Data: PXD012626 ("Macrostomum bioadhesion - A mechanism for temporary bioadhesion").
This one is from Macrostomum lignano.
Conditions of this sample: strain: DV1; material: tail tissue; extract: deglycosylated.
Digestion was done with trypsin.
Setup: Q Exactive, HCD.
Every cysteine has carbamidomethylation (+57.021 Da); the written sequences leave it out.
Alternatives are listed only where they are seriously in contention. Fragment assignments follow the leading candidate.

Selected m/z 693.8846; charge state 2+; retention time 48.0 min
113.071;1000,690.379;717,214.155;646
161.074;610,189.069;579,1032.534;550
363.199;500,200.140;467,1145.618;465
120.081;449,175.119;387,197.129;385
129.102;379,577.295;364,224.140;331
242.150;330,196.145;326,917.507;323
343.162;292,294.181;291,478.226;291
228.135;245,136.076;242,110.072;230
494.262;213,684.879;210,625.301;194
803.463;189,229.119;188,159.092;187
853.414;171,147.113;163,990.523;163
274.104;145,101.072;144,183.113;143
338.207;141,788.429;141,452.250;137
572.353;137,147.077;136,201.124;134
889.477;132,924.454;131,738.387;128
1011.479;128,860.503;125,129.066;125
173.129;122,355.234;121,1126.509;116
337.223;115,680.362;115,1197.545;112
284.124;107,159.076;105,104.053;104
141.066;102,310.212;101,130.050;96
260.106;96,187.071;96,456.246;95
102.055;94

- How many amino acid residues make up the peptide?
  Peptide length = 12 residues.

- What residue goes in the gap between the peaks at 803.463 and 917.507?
  The gap equals 114.044 and corresponds to asparagine (N), which has a residue mass of 114.043.

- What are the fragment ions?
  175.119 y1+ +R
363.199 y3+ +TS
478.226 y4+ +D
577.295 y5+ +V
690.379 y6+ +L
803.463 y7+ +I
917.507 y8+ +N
1032.534 y9+ +D
1145.618 y10+ +I
242.150 b2+ +QL
355.234 b3+ +I
224.140 b2-H2O+
337.223 b3-H2O+
338.207 b3-NH3+
452.250 b4-H2O+
680.362 b6-NH3+
101.072 a1+
214.155 a2+
684.879 prec-H2O++
343.162 int(IDN)
456.246 int(LIDN)

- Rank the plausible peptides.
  {"QLIDNILVDTSR": 0.99}

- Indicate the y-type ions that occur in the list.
  y1, y3, y4, y5, y6, y7, y8, y9 and y10.